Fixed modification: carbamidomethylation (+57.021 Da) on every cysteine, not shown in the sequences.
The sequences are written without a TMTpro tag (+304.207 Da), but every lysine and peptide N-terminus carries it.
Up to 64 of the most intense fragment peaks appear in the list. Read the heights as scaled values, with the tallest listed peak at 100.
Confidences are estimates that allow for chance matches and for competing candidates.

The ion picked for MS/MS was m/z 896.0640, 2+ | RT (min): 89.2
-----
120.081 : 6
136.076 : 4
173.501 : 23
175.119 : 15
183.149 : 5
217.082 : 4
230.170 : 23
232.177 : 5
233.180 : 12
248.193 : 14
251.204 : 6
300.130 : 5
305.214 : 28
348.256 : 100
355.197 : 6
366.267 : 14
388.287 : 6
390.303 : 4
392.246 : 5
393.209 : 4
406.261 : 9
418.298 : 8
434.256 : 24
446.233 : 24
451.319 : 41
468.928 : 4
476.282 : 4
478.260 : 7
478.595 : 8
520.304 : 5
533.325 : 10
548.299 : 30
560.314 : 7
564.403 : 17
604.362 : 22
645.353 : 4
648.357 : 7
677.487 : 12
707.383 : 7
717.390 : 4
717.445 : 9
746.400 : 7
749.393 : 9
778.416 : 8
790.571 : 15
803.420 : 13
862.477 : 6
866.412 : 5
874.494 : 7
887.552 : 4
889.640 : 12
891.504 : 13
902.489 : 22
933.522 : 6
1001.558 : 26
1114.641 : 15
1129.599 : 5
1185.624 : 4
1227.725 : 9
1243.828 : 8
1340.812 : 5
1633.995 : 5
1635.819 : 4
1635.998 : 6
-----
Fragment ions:
y1 +K	451.319
y2 +L	564.403
y3 +L	677.487
y4 +L	790.571
y5 +V	889.640
y9	1243.828
b1 +E	434.256
b2 +N	548.299
b3 +P	645.353
b4 +T	746.400
b5 +G	803.420
b6 +V	902.489
b7 +V	1001.558
b8 +L	1114.641
b9 +L	1227.725
b10 +L	1340.812
a1	406.261
a2	520.304
a6	874.494
prec-NH3++	887.552
int(PTGV)	355.197
intact tag	305.214
Shortlist: {"ENPTGVVLLLK": "99%"}
Monoisotopic mass: 1790.1163 Da; Mass error: -1.6 ppm; Explained intensity: 42%; Cleavages seen: 10 of 10; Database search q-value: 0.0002; Protein's organism: Rattus norvegicus; Precursor neutral mass: 1790.113 Da

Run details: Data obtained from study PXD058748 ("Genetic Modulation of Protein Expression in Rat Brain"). Taxon: Rattus norvegicus. The sample was digested using trypsin. Fragment spectra were generated by HCD and measured on Orbitrap Fusion.